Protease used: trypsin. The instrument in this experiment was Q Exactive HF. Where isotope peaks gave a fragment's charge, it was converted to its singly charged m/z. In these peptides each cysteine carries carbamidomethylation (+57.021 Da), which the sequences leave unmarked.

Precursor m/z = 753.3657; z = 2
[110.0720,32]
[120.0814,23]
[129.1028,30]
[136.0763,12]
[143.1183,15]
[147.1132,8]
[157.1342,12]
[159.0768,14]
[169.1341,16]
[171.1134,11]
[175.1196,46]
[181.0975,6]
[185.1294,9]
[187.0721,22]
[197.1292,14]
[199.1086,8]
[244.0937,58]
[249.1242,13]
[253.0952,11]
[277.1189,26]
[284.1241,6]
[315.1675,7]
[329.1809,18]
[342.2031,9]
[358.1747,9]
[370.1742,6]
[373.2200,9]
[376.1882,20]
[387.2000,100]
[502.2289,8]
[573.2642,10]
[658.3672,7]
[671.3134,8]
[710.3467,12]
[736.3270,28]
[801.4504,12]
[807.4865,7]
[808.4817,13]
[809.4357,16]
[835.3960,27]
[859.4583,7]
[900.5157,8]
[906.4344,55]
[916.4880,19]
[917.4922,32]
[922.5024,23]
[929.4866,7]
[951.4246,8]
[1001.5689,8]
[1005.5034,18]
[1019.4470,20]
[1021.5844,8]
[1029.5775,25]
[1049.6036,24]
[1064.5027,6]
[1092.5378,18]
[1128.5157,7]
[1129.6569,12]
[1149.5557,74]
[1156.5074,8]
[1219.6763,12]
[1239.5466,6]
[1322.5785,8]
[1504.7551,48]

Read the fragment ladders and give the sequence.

At charge 2+, a precursor m/z of 753.3657 gives a neutral mass of 1504.717 Da.

y ions in order from the C-terminus, measured from water plus a proton (19.018):
y1 175.1196: +156.1018 = R
y3 387.2000: +212.0804 = possibly D + P (order not shown)
y4 502.2289: +115.0289 = D
y5 573.2642: +71.0353 = A
y6 736.3270: +163.0628 = Y
y7 835.3960: +99.0690 = V
y8 906.4344: +71.0384 = A
y9 1005.5034: +99.0690 = V
y10 1092.5378: +87.0344 = S
y11 1149.5557: +57.0179 = G
The gap from the last y ion to the whole peptide (MH+) is 356.17, which corresponds to a gap that this step does not resolve

The b ladder begins at 1.007 (a proton) and is read from the N-terminus:
b(n) 187.0721: +186.0648 = possibly W, or A + D, or E + G (order not shown)
b(n) 244.0937: +57.0216 = G

Between the cleavages of b 244.0937 and y 1149.5557, by the precursor mass: 113.08 = L/I

So far the sequence reads {186.0648}GLGSVAVYAD{212.0804}R, with masses in place of the unread parts. Read L as L or I.

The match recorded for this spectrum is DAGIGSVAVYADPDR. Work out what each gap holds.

The gap of 186.0648 is DA, calculated 186.064.
The gap of 212.0804 is PD, calculated 212.080.
Whole peptide: calculated 1504.716 Da, measured 1504.717.

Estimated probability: 0.99
Assignments: 136.0763 [immonium Y] | 143.1183 [internal GI-CO] | 159.0768 [a(2)+] | 171.1134 [internal GI] | 175.1196 [y(1)+] | 187.0721 [b(2)+] | 244.0937 [b(3)+] | 284.1241 [internal ADP] | 315.1675 [internal GIGS] | 370.1742 [y(3)-NH3+] | 387.2000 [y(3)+] | 502.2289 [y(4)+] | 573.2642 [y(5)+] | 736.3270 [y(6)+] | 835.3960 [y(7)+] | 906.4344 [y(8)+] | 1005.5034 [y(9)+] | 1092.5378 [y(10)+] | 1149.5557 [y(11)+]